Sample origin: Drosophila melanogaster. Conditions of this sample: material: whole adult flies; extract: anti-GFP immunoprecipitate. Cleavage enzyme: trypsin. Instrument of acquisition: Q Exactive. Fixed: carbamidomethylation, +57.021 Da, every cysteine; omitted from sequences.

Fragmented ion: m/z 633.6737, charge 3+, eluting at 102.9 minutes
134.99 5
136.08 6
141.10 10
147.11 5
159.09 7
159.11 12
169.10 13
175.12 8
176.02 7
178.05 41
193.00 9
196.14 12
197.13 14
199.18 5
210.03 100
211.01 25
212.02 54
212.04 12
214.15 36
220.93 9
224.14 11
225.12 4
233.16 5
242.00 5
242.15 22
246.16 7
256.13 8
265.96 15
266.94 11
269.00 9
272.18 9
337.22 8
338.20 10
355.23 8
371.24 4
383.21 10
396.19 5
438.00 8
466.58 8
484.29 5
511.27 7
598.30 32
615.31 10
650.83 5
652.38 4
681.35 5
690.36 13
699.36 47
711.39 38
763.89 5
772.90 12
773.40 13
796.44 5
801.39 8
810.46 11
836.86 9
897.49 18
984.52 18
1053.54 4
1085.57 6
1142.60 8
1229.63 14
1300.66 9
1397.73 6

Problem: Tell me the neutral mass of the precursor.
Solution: Multiplying (m/z − 1.00728) by 3 gives a neutral mass of 1897.999 Da.

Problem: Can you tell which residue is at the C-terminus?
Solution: Arginine, i.e. R.

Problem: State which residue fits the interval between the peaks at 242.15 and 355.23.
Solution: A residue mass of 113.08, that of leucine or isoleucine (L/I), matches the observed gap of 113.08.

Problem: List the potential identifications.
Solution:
  QIIFPASGTSSVLSQHAR (99%)

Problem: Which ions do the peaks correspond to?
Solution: 141.10 [internal PA-CO], 169.10 [internal PA], 175.12 [y1], 214.15 [a2], 224.14 [b2-H2O], 225.12 [b2-NH3], 242.15 [b2], 246.16 [y2], 256.13 [internal PAS], 337.22 [b3-H2O], 338.20 [b3-NH3], 355.23 [b3], 383.21 [y3], 484.29 [b4-H2O], 511.27 [y4], 598.30 [y5], 615.31 [y12^2], 650.83 [y13^2], 652.38 [b6-H2O], 690.36 [y14-H2O^2], 699.36 [y14^2], 711.39 [y6], 763.89 [y15-H2O^2], 772.90 [y15^2], 773.40 [y15^2 13C], 796.44 [b8-H2O], 810.46 [y7], 897.49 [y8], 984.52 [y9], 1085.57 [y10], 1142.60 [y11], 1229.63 [y12], 1300.66 [y13], 1397.73 [y14]

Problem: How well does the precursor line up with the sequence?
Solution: By calculation the m/z is 633.6743, which means an error of -0.9 ppm.